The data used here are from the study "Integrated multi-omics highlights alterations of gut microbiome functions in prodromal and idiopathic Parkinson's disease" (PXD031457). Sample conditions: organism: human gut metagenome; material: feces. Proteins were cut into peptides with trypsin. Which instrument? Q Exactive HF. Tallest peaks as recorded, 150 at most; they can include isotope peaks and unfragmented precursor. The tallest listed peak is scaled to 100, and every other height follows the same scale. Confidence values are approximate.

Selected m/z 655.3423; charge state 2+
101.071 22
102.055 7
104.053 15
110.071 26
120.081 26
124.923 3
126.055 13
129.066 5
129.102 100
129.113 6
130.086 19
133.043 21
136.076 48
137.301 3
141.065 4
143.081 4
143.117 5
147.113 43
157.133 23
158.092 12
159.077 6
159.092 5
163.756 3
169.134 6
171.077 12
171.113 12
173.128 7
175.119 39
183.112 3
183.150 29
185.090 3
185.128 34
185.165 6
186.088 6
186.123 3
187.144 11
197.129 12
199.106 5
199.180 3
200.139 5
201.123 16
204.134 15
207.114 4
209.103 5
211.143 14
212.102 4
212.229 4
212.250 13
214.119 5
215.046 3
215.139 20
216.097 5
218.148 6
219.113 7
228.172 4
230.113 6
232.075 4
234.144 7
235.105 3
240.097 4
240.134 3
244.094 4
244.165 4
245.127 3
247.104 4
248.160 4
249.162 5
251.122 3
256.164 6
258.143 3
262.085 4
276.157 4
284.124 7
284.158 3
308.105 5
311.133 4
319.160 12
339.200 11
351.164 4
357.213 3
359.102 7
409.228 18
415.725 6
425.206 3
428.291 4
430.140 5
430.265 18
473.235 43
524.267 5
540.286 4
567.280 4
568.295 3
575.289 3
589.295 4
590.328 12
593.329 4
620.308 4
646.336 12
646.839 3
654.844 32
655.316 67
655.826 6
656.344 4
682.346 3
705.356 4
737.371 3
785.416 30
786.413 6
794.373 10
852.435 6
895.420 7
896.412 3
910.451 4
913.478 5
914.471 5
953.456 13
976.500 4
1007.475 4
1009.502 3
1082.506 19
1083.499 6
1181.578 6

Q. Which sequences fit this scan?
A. KVETFDGSISAR
ID confidence: 99%

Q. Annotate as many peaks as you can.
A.
175.119,y1
120.081,imm. F
1082.506,y10
211.143,b2-NH3
953.456,y9
646.336,parent-H2O++
590.328,y6
158.092,y1-NH3
339.200,b3-H2O
102.055,imm. E
129.113,imm. R
1181.578,y11
852.435,y8
705.356,y7
228.172,b2
568.295,b11++
646.839,parent-H2O++ iso1
357.213,b3

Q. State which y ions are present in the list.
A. y1, y6, y7, y8, y9, y10 and y11.

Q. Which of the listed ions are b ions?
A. b2, b3 and b11.